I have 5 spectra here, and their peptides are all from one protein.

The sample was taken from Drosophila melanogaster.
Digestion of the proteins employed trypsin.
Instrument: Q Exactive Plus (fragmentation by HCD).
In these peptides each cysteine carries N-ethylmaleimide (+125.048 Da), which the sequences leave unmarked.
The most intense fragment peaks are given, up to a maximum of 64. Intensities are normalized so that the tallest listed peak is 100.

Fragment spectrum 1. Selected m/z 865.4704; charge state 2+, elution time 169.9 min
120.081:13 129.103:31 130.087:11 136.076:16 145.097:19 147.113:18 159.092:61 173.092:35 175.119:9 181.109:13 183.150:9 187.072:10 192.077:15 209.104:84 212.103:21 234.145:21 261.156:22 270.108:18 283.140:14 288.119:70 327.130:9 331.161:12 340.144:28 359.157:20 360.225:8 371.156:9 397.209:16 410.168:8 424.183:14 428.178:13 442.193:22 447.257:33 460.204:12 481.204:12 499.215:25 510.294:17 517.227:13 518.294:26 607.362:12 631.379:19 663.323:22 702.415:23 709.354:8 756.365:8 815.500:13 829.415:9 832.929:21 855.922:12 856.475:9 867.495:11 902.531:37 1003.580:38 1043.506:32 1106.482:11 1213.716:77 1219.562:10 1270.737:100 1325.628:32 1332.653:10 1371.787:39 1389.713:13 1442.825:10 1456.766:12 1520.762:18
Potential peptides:
1) TADATGPLTSLALASVNK	99%
Identified fragments: y1-H2O 129.103, y1-NH3 130.087, a2 145.097, y1 147.113, b2 173.092, internal-AD 187.072, y2 261.156, b3-H2O 270.108, b3 288.119, a4 331.161, b4 359.157, y3 360.225, b5-H2O 442.193, y4 447.257, b5 460.204, b6-H2O 499.215, b6 517.227, y5 518.294, y12²⁺ 607.362, y6 631.379, y7 702.415, b8-H2O 709.354, y8 815.500, y9 902.531, y10 1003.580, y12 1213.716, y13 1270.737, y14 1371.787, y15 1442.825

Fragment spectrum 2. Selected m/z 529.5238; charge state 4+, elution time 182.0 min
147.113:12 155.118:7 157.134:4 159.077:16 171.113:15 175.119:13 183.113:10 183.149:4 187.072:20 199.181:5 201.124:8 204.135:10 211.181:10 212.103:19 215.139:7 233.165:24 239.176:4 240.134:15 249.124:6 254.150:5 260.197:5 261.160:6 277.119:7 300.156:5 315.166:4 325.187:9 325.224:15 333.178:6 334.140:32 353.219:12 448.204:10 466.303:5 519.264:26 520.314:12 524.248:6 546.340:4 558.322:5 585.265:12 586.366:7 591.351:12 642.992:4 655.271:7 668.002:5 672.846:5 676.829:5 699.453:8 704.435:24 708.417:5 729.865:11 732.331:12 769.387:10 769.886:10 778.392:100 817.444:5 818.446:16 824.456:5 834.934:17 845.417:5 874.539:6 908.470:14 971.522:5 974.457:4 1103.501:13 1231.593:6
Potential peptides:
1) IGEFLPNLKEELFHDEGK	99%
Identified fragments: y1 147.113, internal-GE-CO 159.077, b2 171.113, internal-GE 187.072, y2 204.135, internal-PN 212.103, internal-FL-CO 233.165, internal-EF-CO 249.124, internal-FL 261.160, internal-EF 277.119, b3 300.156, y3-H2O 315.166, internal-LPN 325.187, y3 333.178, internal-GEF 334.140, y4 448.204, y13³⁺ 519.264, y5 585.265, y17³⁺ 668.002, y11²⁺ 672.846, y12²⁺ 729.865, y6 732.331, y13-H2O²⁺ 769.387, y13-NH3²⁺ 769.886, y13²⁺ 778.392, y14²⁺ 834.934, y7 845.417, y15²⁺ 908.470, y8 974.457, y9 1103.501, y10 1231.593

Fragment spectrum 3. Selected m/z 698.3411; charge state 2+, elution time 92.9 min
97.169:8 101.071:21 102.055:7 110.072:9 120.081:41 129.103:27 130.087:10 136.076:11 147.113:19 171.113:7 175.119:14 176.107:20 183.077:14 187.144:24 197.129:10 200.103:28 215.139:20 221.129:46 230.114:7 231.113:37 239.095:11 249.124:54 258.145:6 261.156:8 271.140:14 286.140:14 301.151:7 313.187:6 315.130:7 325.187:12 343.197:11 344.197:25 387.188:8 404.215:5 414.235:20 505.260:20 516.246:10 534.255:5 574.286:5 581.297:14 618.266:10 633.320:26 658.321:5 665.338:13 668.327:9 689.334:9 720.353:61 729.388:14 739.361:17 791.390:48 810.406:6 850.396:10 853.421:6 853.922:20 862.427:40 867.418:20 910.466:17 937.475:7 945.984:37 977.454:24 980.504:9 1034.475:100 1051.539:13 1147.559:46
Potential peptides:
1) FTIGDAASGATQEK	99%
Identified fragments: Imm-Q 101.071, Imm-E 102.055, Imm-F 120.081, y1-H2O 129.103, y1-NH3 130.087, y1 147.113, internal-IG 171.113, a2 221.129, internal-TQ 230.114, b2-H2O 231.113, b2 249.124, y2-H2O 258.145, internal-IGD 286.140, internal-ATQ 301.151, internal-GDAA 315.130, b3-H2O 344.197, y3-NH3 387.188, y3 404.215, y4 505.260, b5-H2O 516.246, b5 534.255, y12²⁺ 574.286, y6 633.320, b7-H2O 658.321, precursor-H2O²⁺ 689.334, y7 720.353, y8 791.390, y9 862.427, y10 977.454, y11 1034.475, y12 1147.559
Another precursor seems to contribute: LTQAIQAADYATK, 2+, precursor 697.37. Ions: b2 215.139, b3 343.197, b4 414.235, y6 668.327, y7 739.361, y8 867.418, y9 980.504, y10 1051.539

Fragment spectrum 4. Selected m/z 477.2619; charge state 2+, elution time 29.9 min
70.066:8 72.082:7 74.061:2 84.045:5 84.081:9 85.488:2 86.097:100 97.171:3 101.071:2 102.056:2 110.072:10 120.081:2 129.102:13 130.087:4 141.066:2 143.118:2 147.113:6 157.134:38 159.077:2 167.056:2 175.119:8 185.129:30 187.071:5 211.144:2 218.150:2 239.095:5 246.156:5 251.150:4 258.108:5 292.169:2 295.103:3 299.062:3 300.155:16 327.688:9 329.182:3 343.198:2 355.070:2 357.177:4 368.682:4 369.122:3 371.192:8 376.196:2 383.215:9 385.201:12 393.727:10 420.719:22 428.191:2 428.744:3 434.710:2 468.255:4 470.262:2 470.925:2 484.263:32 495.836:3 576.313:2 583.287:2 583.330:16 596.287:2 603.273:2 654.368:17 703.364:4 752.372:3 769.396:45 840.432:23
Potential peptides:
1) IADAVTHAR	99%
Identified fragments: Imm-V 72.082, Imm-T 74.061, Imm-L/I 86.097, Imm-H 110.072, a2 157.134, internal-AD-CO 159.077, y1 175.119, b2 185.129, internal-AD 187.071, y2 246.156, internal-ADA 258.108, y5²⁺ 292.169, b3 300.155, y6²⁺ 327.688, a4 343.198, internal-ADAV 357.177, b4 371.192, y7-H2O²⁺ 376.196, y3 383.215, y7²⁺ 385.201, y8²⁺ 420.719, precursor-H2O²⁺ 468.255, b5 470.262, y4 484.263, y5 583.330, y6 654.368, y7-NH3 752.372, y7 769.396, y8 840.432

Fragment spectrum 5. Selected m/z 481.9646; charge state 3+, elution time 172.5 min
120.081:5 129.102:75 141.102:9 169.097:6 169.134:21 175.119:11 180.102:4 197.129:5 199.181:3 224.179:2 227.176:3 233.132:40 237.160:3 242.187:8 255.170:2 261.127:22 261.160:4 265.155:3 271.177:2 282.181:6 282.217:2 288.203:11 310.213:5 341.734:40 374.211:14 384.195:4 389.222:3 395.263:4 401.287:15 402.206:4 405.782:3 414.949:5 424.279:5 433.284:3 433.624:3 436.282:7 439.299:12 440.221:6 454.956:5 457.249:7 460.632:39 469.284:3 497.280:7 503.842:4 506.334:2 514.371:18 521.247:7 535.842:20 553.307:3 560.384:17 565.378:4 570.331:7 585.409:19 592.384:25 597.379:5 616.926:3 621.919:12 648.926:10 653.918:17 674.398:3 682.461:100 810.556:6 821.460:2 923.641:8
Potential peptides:
1) M[+15.9949]LLM[+15.9949]LKPALLLR	99%
Identified fragments: internal-PA-CO 141.102, internal-PA 169.097, y1 175.119, b2-CH4SO 197.129, internal-LL-CO 199.181, internal-LL 227.176, a2 233.132, internal-LK 242.187, b2 261.127, y2-NH3 271.177, internal-PAL 282.181, y2 288.203, b3-CH4SO 310.213, y6²⁺ 341.734, b3 374.211, internal-M[+15.9949]LK 389.222, internal-PALL 395.263, y3 401.287, y7²⁺ 405.782, b8-NH3²⁺ 457.249, precursor-CH4SO³⁺ 460.632, y9-CH4SO²⁺ 503.842, y4 514.371, b4 521.247, y9²⁺ 535.842, y10-CH4SO²⁺ 560.384, b10-NH3²⁺ 570.331, y5 585.409, y10²⁺ 592.384, y11-CH4SO²⁺ 616.926, y11²⁺ 648.926, y6 682.461, y7 810.556, y8 923.641

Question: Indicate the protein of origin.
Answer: Golgi-specific brefeldin A-resistance guanine nucleotide exchange factor 1 (garz, A1Z8W8).